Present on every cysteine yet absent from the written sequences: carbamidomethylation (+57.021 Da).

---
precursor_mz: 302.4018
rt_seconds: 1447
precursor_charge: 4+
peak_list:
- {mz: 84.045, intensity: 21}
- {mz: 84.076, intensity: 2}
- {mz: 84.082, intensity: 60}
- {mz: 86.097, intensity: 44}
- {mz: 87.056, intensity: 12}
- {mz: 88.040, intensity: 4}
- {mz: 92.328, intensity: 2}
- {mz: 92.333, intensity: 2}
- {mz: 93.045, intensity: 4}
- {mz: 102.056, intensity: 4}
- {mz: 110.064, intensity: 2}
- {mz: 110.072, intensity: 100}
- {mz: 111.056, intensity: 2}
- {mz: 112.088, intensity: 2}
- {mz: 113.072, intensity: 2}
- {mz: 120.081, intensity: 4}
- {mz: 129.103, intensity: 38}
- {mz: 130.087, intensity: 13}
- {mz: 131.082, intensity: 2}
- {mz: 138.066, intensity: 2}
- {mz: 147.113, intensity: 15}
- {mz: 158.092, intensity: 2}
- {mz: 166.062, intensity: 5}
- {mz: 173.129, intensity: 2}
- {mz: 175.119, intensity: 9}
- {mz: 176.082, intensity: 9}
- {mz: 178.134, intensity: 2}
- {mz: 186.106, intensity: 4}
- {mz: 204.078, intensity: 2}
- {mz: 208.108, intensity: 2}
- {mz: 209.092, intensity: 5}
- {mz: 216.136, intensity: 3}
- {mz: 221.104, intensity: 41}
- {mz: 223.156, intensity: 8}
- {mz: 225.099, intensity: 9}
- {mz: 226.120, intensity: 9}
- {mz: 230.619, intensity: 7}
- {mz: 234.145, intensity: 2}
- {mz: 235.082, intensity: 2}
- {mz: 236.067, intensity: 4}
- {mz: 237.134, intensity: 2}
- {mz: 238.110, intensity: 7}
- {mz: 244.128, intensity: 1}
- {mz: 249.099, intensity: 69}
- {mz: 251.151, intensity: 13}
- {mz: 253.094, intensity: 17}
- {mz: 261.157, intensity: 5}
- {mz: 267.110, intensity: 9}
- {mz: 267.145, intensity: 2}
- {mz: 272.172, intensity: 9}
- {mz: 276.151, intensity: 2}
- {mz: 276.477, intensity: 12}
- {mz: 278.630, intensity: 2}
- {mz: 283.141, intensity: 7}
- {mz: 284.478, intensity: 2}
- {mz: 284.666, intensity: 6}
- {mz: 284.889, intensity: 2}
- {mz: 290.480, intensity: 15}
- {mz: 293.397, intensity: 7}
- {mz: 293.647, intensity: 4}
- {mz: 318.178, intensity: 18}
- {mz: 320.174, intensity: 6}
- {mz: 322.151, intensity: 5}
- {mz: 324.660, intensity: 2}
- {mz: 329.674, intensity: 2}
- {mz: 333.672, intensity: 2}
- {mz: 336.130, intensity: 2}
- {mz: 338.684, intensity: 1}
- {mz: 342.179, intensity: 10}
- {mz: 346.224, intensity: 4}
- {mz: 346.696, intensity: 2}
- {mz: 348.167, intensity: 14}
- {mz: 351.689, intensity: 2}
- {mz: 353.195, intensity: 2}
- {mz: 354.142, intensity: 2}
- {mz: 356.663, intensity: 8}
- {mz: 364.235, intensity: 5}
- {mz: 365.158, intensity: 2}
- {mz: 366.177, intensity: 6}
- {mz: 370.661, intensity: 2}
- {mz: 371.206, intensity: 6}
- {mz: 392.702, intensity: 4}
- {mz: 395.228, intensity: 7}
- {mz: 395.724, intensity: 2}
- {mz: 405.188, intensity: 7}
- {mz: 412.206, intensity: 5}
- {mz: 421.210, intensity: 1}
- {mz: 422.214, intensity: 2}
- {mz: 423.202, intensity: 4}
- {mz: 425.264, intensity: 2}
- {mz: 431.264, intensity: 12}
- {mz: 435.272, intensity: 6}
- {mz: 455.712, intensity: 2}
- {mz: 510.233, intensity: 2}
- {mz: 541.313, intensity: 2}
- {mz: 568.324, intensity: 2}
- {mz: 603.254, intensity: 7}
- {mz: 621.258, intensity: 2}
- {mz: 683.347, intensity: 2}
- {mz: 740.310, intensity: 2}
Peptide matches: {"EHVGTDHLGNK": "fairly confident"}
Mods: none
Formula: C50H79N17O18
Theoretical neutral mass: 1205.5789 Da
Precursor error: -0.7 ppm
Protein: NADH dehydrogenase [ubiquinone] 1 alpha subcomplex assembly factor 2 (Ndufaf2, Q59J78)
Residues: 21-31
Protein's organism: Mus musculus
Peak annotations:
m/z 84.045: E-18 immonium
m/z 84.082: K-17 immonium
m/z 86.097: L/I immonium
m/z 87.056: N immonium
m/z 88.040: D immonium
m/z 102.056: a1
m/z 110.072: H immonium
m/z 129.103: y1-18
m/z 130.087: y1-17
m/z 131.082: y2^2
m/z 147.113: y1
m/z 216.136: y4^2
m/z 223.156: internal HL-28
m/z 225.099: internal DH-28
m/z 237.134: internal HV
m/z 244.128: y2-17
m/z 249.099: b2-18
m/z 251.151: internal HL
m/z 253.094: internal DH
m/z 261.157: y2
m/z 267.110: b2
m/z 276.151: y5-17^2
m/z 284.666: y5^2
m/z 318.178: y3
m/z 336.130: internal TDH-18
m/z 342.179: y6^2
m/z 348.167: b3-18
m/z 354.142: internal TDH
m/z 366.177: b3
m/z 392.702: y7^2
m/z 405.188: b4-18
m/z 412.206: y8-18^2
m/z 421.210: y8^2
m/z 422.214: internal HLGN
m/z 423.202: b4
m/z 431.264: y4
m/z 568.324: y5
m/z 621.258: b6-18
m/z 683.347: y6

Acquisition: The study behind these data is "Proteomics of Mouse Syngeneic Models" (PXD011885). organism=Mus musculus. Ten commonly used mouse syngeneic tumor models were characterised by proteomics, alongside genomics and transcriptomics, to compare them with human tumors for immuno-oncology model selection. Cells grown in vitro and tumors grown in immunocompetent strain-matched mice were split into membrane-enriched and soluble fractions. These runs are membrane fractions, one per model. Experimental condition: strain: F9; tumor type: teratocarcinoma; extract: membrane-enriched fraction. Proteolysis: trypsin. Acquisition details: instrument Q Exactive, fragmentation HCD.